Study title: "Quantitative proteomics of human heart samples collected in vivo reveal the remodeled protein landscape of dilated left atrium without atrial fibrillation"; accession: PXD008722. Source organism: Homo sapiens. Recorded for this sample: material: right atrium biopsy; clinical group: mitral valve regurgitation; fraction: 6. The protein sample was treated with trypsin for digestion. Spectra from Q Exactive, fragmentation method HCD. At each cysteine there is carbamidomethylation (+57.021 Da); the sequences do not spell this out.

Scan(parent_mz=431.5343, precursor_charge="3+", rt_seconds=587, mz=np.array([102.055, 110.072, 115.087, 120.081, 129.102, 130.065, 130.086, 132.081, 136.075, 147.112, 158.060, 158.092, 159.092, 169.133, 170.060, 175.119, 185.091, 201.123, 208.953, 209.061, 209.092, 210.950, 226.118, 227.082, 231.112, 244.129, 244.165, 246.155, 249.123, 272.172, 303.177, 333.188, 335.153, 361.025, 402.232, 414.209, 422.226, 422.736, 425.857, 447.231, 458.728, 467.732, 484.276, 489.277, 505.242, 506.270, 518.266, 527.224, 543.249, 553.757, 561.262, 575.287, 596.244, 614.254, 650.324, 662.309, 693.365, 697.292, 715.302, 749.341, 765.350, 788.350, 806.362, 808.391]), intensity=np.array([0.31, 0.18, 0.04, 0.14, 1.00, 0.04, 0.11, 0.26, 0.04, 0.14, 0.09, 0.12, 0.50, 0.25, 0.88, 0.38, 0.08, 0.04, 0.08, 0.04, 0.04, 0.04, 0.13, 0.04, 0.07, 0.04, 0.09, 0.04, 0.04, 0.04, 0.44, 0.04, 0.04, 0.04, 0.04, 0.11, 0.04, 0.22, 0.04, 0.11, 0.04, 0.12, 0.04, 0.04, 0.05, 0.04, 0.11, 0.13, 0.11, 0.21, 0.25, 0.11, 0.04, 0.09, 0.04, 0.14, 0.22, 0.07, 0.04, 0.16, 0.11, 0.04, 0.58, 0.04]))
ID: WGDKGSTEEGAR (high)
PTMs: none; Molecular formula: C53H81N17O21; Monoisotopic mass: 1291.5793 Da; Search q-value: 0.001; Source protein: Anthrax toxin receptor 2 (ANTXR2, P58335)
Ion assignments:
  175.119 y1
  246.155 y2
  303.177 y3
  561.262 y5
  662.309 y6
  749.341 y7
  806.362 y8
  467.732 y9++
  553.757 y11++
  158.092 y1-NH3
  414.209 y4-H2O
  543.249 y5-H2O
  788.350 y8-H2O
  458.728 y9-H2O++
  527.224 b5-NH3
  614.254 b6-NH3
  715.302 b7-NH3
  425.857 precursor-NH3+++
  102.055 imm E
  159.092 imm W